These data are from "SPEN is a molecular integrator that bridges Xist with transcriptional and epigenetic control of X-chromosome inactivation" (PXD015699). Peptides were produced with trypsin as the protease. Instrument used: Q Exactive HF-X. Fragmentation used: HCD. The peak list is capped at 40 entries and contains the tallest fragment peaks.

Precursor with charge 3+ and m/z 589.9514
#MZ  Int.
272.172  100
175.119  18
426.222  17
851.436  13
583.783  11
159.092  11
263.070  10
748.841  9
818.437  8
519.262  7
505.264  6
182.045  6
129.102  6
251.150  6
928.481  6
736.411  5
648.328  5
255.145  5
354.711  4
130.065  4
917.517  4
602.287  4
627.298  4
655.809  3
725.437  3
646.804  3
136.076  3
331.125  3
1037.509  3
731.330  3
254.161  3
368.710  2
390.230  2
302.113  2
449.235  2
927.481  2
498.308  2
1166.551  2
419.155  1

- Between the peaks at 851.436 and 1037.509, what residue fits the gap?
  The residue matching the gap of 186.073 is tryptophan (W), residue mass 186.079.

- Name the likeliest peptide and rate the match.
  LVRETHDWESGADPR
Reliability: almost certain, 99%

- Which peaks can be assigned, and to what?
  159.092 [W immonium], 175.119 [y1], 254.161 [y2-H2O], 255.145 [y2-NH3], 272.172 [y2], 302.113 [internal-DW], 331.125 [internal-SGAD], 368.710 [b6(2+)], 426.222 [b7(2+)], 498.308 [b4], 519.262 [b8(2+)], 583.783 [b9(2+)], 602.287 [y6], 627.298 [b10(2+)], 646.804 [b11-H2O(2+)], 655.809 [b11(2+)], 731.330 [y7], 736.411 [b6], 748.841 [b13(2+)], 851.436 [b7], 1037.509 [b8], 1166.551 [b9]

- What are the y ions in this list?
  y1, y2, y6 and y7.

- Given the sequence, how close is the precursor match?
  Since the calculated m/z is 589.9518, the error works out to -0.7 ppm.

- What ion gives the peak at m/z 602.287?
  The peak at m/z 602.287 comes from y6, that is, the last 6 residues (SGADPR), charge 1+.